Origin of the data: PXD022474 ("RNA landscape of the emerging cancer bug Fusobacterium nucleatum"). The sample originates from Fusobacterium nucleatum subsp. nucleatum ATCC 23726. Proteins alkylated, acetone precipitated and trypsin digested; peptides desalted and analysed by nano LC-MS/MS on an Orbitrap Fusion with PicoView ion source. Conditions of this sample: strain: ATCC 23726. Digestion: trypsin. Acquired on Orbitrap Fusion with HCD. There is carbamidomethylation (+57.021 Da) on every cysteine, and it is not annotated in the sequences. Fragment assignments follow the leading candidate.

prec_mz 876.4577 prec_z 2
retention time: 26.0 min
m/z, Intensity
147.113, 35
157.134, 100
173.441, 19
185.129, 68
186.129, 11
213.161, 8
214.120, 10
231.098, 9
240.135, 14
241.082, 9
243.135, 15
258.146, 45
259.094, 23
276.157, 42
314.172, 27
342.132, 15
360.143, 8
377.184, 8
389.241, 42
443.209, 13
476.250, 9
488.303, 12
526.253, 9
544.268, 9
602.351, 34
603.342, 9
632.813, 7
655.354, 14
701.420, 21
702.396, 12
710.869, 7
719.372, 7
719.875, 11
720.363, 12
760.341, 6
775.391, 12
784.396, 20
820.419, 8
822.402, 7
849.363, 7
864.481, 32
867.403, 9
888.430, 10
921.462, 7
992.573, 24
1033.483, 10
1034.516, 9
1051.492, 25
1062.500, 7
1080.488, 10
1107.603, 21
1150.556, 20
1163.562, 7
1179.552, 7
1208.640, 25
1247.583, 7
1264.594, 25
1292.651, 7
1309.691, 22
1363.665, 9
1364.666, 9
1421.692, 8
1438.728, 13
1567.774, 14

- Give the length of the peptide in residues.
  Its length is 15 residues.

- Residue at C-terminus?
  It is lysine (K).

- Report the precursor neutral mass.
  1750.901 Da, calculated as (m/z − 1.00728) × 2.

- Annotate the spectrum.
  147.113 y1 +K | 276.157 y2 +E | 389.241 y3 +L | 488.303 y4 +V | 602.351 y5 +N | 701.420 y6 +V | 864.481 y7 +Y | 992.573 y8 +K | 1107.603 y9 +D | 1208.640 y10 +T | 1309.691 y11 +T | 655.354 y11 2+ | 1438.728 y12 +E | 719.875 y12 2+ | 1567.774 y13 +E | 784.396 y13 2+ | 185.129 b2 +AI | 314.172 b3 +E | 443.209 b4 +E | 544.268 b5 +T | 760.341 b7 +TD | 888.430 b8 +K | 1051.492 b9 +Y | 526.253 b9 2+ | 1150.556 b10 +V | 1264.594 b11 +N | 632.813 b11 2+ | 1363.665 b12 +V | 258.146 y2-H2O | 1292.651 y11-NH3 | 1421.692 y12-NH3 | 710.869 y12-H2O 2+ | 775.391 y13-H2O 2+ | 1033.483 b9-H2O | 1247.583 b11-NH3 | 157.134 a2 | 213.161 int. VL | 214.120 int. VN | 231.098 int. ET | 241.082 int. EE-H2O | 243.135 int. IE | 259.094 int. EE | 377.184 int. YVN | 476.250 int. YVNV | 1364.666 b12 isotope

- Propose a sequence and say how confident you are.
  1) AIEETTDKYVNVLEK (high)

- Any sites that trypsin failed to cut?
  Yes, 1: after K8.

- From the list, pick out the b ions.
  b2, b3, b4, b5, b7, b8, b9, b10, b11 and b12.

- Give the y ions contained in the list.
  y1, y2, y3, y4, y5, y6, y7, y8, y9, y10, y11, y12 and y13.

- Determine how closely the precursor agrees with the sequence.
  That is an error of +1.1 ppm, since the calculated m/z is 876.4567.